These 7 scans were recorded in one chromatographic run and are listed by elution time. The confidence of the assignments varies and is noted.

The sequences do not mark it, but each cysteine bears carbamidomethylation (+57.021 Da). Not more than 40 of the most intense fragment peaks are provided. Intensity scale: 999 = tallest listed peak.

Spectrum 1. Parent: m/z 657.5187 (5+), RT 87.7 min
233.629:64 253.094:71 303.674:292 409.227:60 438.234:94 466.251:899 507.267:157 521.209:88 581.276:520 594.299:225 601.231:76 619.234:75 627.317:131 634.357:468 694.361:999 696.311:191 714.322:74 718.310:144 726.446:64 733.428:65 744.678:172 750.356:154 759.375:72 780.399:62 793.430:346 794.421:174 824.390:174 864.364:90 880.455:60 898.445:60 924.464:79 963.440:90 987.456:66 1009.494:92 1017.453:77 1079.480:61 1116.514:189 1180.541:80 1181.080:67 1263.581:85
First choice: HDNFSIKEGLMTTIHAYTGDQMVLDGPHR
Certainty: probable, 90%
Could also be: none in contention
Protein match: Glyceraldehyde-3-phosphate dehydrogenase (gapC, Q8DVV3); Termini: one end was not made by the enzyme
Peak labels:
694.36	y6
466.25	y4
581.28	y5
793.43	y7
696.31	b6-18
1116.51	b20^2+
824.39	b7-18
744.68	b20^3+
1180.54	b21^2+
924.46	y8
601.23	b5
714.32	b6
253.09	b2
233.63	y4^2+
409.23	y3
898.45	b16^2+

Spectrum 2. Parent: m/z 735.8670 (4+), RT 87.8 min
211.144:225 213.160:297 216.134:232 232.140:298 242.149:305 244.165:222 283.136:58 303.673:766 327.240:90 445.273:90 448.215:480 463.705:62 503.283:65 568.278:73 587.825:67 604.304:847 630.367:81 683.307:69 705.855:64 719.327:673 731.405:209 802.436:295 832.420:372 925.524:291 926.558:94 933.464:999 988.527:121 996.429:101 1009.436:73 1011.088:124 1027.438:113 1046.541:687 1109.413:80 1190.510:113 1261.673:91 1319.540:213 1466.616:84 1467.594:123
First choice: VLPIYGHDQDTYEFSKLTLDGVSEGR with an M+1 precursor
Certainty: probable, 90%
Could also be: none in contention
Protein match: MBL fold metallo-hydrolase (IGS65_006335, A0AAX1K0V8)
Peak labels:
933.46	y9
604.30	y6
1046.54	y10
719.33	y7
448.22	y4
832.42	y8
232.14	y2
213.16	b2
216.13	internal SK
211.14	internal LP
1261.67	y12
587.83	y11^2+

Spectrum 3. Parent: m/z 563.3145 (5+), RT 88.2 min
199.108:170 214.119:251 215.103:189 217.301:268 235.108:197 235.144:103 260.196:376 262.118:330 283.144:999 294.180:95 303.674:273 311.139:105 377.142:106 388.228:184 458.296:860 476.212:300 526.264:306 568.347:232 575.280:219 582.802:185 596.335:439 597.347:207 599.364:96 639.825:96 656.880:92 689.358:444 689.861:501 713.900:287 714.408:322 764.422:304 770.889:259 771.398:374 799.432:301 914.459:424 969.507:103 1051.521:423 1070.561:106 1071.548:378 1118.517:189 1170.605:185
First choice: VDFNVPVKDGVITNDNRITAALPTIK with an M+2 precursor
Certainty: probable, 90%
Could also be: none in contention
Protein match: Phosphoglycerate kinase (pgk, Q8DVV2)
Peak labels:
458.30	y4
596.34	internal PVKDGV
1071.55	b10
260.20	y2
771.40	b7
714.41	y13^2+ 13C
764.42	y14^2+
476.21	b4
713.90	y13^2+
575.28	b5
215.10	b2
1170.61	b11
377.14	internal DFN
599.36	y11^2+
656.88	y12^2+

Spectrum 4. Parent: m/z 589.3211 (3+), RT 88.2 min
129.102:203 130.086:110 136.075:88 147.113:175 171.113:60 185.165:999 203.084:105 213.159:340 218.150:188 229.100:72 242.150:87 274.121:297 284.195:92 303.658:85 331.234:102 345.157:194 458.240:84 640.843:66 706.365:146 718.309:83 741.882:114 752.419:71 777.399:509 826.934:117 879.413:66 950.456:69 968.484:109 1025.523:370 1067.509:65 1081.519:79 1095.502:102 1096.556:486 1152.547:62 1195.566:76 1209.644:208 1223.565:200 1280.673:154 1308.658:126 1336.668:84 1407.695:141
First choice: IVAAMALAGSEASLQLAK, carrying a sodium ion in place of a proton (+21.982 Da) at an undetermined site
Certainty: probable, 90%
Could also be: none in contention
Protein match: Aldehyde-alcohol dehydrogenase (adhE, A0AAX1K2M4)
Peak labels:
185.17	a2
777.40	y16^2+
1096.56	y11
1025.52	y10
213.16	b2
274.12	internal AAM
1209.64	y12
129.10	y1-18
345.16	internal AAMA
218.15	y2
147.11	y1
1280.67	y13
706.37	y14^2+
826.93	y17^2+
741.88	y15^2+
130.09	y1-17
203.08	internal AM
331.23	y3
284.20	b3
242.15	internal LQ
640.84	y13^2+
171.11	internal VA

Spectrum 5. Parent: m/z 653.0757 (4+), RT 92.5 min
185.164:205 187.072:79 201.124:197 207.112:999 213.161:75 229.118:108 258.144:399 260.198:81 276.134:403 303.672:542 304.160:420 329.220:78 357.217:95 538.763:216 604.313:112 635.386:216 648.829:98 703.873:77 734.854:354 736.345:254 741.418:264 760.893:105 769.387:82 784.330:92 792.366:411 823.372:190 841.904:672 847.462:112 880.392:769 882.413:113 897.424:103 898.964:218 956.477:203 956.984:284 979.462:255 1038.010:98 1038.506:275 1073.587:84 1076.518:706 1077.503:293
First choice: SFEGLYDLYNQRLELYKGDER with an M+1 precursor
Certainty: probable, 90%
Could also be: none in contention
Protein match: Peptide chain release factor 3 (prfC, Q8DV91)
Peak labels:
207.11	a2
304.16	y2
956.98	y15^2+ 13C
1038.51	y16^2+ 13C
898.96	y14^2+
956.48	y15^2+
760.89	y12^2+
1038.01	y16^2+
703.87	y11^2+

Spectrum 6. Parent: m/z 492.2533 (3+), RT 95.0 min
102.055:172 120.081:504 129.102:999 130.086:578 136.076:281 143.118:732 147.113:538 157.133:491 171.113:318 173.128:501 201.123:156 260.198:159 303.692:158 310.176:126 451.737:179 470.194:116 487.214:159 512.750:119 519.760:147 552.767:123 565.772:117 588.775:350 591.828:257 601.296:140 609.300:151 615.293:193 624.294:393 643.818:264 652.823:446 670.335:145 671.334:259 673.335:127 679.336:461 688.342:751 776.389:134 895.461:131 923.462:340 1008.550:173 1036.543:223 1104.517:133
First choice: VASISDLQSILYK and a calcium ion in place of two protons (+37.947 Da), position not fixed by the fragments
Certainty: probable, 90%
Could also be: none in contention
Protein match: Trypsin-like peptidase domain-containing protein (IGS65_007600, A0AAX1K1I7)
Peak labels:
129.10	y1-18
688.34	y12^2+
143.12	a2
130.09	y1-17
147.11	y1
173.13	internal SI-28
679.34	y12-18^2+
652.82	y11^2+
171.11	b2
136.08	Imm-Y
643.82	y11-18^2+
201.12	internal SI
1104.52	y9
310.18	y2
552.77	y9^2+

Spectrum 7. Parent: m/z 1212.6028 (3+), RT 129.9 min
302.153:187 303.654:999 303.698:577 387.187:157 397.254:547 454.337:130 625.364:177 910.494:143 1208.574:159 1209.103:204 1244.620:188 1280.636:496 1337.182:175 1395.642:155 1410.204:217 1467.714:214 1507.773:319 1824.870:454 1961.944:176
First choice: AMVETGIDFLAAGIGN(deam)IHGPYPANWEGLDLDHLK
Certainty: favoured, 75%
Could also be: none in contention
Peak labels:
397.25	y3
1824.87	y16
1507.77	y13
1410.20	y26^2+
1467.71	y27^2+
1209.10	y22^2+
1244.62	y23^2+
302.15	b3
625.36	y5
1961.94	y17
1208.57	y10-17
387.19	internal VETG
910.49	y8

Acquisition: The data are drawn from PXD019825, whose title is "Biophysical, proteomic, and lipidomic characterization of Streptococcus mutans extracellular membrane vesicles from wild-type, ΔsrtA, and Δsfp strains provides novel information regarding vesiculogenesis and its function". Sample from Streptococcus mutans serotype C. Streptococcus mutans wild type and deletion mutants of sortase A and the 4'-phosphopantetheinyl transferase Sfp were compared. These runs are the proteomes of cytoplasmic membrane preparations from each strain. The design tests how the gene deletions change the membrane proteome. The sample: material: cytoplasmic membrane; medium: Terleckyj defined medium; genotype: wild type. The proteins had been digested by trypsin. The instrument was Q Exactive HF.